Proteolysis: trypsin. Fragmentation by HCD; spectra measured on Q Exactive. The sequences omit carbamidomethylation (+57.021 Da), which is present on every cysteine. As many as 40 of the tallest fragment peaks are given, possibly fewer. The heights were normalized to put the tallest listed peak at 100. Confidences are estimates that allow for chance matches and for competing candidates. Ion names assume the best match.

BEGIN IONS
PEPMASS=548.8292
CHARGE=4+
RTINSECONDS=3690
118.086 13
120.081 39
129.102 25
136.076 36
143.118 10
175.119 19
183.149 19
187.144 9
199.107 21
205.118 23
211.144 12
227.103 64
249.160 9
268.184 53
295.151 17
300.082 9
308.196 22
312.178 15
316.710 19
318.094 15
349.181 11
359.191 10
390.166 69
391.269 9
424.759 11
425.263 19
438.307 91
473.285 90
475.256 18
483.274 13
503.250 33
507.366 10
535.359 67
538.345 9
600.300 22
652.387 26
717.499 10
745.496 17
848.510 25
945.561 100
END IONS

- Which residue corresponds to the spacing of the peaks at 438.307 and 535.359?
  The gap equals 97.052 and corresponds to proline (P), which has a residue mass of 97.053.

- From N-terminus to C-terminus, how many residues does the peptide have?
  19 amino acid residues.

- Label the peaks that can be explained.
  [(136.08, "immonium Y"), (175.12, "y1"), (199.11, "int. PE-CO"), (211.14, "b2-NH3"), (227.10, "int. PE"), (268.18, "b5^2+"), (295.15, "y2-NH3"), (308.20, "b3-NH3"), (312.18, "y2"), (316.71, "b6^2+"), (390.17, "int. PEY"), (424.76, "y7^2+"), (425.26, "y3"), (438.31, "b4"), (473.29, "y8^2+"), (483.27, "y12^3+"), (503.25, "int. IPEY"), (507.37, "a5"), (535.36, "b5"), (538.35, "y4"), (600.30, "int. PIPEY"), (652.39, "y5"), (717.50, "a7"), (745.50, "b7"), (848.51, "y7"), (945.56, "y8")]

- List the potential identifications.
  KVPIPPIPEYLPPVNLIHR
Match probability: 99%

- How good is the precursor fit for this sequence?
  Calculated m/z 548.8293 implies an error of -0.2 ppm.

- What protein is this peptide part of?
  Developmental pluripotency-associated protein 4 (Dppa4, Q8CCG4), residues 68 to 86.